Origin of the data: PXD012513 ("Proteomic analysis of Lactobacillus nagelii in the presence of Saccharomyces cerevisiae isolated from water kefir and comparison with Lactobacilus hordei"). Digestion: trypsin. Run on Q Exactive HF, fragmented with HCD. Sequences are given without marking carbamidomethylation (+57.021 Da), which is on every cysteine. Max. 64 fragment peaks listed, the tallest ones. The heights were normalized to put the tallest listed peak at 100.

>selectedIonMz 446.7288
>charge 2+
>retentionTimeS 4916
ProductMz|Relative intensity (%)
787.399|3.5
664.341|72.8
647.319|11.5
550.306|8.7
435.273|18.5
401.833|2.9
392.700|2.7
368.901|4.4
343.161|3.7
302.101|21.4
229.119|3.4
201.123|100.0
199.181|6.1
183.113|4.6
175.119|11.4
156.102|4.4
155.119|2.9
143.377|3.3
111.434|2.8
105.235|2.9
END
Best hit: DINDLFR
Confidence in the match: confident, 99%
Modifications: none
Chemical formula: C39H61N11O13
Monoisotopic mass: 891.4450 Da
Precursor mass error: -2.2 ppm
Backbone bonds with an ion: 4 of 6
From protein: Glycosyltransferase 2-like domain-containing protein (BSQ49_04350, A0A3S6QNG0)
Position in protein: 51-57
Protein's organism: Liquorilactobacillus hordei
Stretches of unproven order: D1-I2, L5-F6
Annotated peaks: 175.119 (y1), 435.273 (y3), 550.306 (y4), 664.341 (y5), 229.119 (b2), 343.161 (b3), 647.319 (y5-NH3), 201.123 (a2)